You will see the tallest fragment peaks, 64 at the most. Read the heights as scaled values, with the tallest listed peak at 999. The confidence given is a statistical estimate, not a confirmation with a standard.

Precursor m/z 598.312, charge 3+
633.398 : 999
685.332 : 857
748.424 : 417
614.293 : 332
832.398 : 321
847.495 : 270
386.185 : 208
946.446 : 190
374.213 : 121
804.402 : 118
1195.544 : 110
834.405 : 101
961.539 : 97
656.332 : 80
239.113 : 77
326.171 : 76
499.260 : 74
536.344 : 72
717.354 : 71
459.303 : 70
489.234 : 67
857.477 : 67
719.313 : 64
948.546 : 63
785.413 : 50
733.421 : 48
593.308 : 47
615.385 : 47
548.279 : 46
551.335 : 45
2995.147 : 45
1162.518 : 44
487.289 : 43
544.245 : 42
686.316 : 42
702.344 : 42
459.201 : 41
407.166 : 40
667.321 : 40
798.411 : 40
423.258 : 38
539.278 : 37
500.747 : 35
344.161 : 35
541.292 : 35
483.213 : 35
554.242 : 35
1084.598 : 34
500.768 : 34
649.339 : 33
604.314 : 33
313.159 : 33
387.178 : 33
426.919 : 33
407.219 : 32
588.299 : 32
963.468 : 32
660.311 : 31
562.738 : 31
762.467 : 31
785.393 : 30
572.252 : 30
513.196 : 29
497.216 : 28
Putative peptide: THFIDAFNVDPLYLK
Confidence in the match: 0.99
Modified residues: none
Calculated monoisotopic mass: 1791.9196 Da
Neutral mass: 1791.914 Da
Order not shown by the fragments: T1-H2, Y13-K15
Fragment matches:
b2: 239.113
int DPL: 326.171
b3: 386.185
y3: 423.258
int PLYL: 487.289
int DPLY: 489.234
b4: 499.260
y4: 536.344
b10-NH3²⁺: 572.252
b5: 614.293
y5: 633.398
b6-H2O: 667.321
b6: 685.332
y6: 748.424
a7: 804.402
b7: 832.398
y7: 847.495
b8: 946.446
y8: 961.539

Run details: Source species: Adineta vaga. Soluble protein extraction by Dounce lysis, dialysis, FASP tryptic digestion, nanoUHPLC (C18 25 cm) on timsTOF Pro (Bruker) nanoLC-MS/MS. Sample details: material: whole animal soluble protein extract. Enzyme: trypsin. Which instrument? timsTOF Pro.